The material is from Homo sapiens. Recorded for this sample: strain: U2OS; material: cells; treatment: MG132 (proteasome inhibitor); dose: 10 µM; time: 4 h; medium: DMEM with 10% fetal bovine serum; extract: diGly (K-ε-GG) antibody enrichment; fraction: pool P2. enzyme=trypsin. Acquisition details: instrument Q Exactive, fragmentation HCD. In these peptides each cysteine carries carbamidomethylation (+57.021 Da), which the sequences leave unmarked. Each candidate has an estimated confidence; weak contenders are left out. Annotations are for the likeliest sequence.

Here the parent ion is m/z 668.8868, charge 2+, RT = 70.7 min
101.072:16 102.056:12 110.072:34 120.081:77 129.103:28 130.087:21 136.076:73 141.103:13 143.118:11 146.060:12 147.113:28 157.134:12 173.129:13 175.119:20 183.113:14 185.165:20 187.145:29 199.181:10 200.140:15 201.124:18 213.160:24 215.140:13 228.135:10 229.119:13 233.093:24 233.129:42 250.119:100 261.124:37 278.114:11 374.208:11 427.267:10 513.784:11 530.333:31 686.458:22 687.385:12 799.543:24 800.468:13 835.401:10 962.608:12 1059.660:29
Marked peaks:
* 147.113 = y1
* 686.458 = y5
* 799.543 = y6
* 962.608 = y7
* 1059.660 = y8
* 530.333 = y8++
* 278.114 = b2
* 129.103 = y1-H2O
* 130.087 = y1-NH3
* 250.119 = a2
* 374.208 = internal-PYI
* 427.267 = internal-IAK[+114.0429]
* 687.385 = internal-PYIAK[+114.0429]
* 800.468 = internal-PYIAK[+114.0429]I
* 136.076 = imm. Y
Interpretation: NYPYIAK[+114.0429]ILK
Confidence in the match: confident, 99%
Runners-up: none
Molecular formula: C64H101N15O16
Calculated monoisotopic mass: 1335.7551 Da
Mass error: +3.0 ppm
Share of listed intensity explained: 45%
Backbone bonds with an ion: 5 of 9
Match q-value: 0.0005
Protein match: SRR1-like protein (SRRD, Q9UH36)